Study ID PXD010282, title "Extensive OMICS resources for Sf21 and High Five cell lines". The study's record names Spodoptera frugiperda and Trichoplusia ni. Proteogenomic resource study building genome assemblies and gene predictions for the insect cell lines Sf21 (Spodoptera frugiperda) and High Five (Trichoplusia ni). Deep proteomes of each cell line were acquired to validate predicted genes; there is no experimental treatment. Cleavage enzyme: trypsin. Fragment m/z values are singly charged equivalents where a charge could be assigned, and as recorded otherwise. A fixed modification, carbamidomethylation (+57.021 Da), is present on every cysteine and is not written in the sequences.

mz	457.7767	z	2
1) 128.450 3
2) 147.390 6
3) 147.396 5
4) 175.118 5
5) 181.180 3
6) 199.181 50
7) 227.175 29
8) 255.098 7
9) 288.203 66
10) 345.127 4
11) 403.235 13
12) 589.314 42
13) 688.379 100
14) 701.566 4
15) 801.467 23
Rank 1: ILVWDIR - 85%; alternatively LLVWDIR - 10%
Modified residues: none; Share of listed intensity explained: 91%; Precursor neutral mass: 913.539 Da; Residues the ladder does not order: none
Ions assigned for the leading candidate:
- 175.12: y1
- 199.18: a2
- 227.18: b2
- 288.20: y2
- 403.24: y3
- 589.31: y4
- 688.38: y5
- 801.47: y6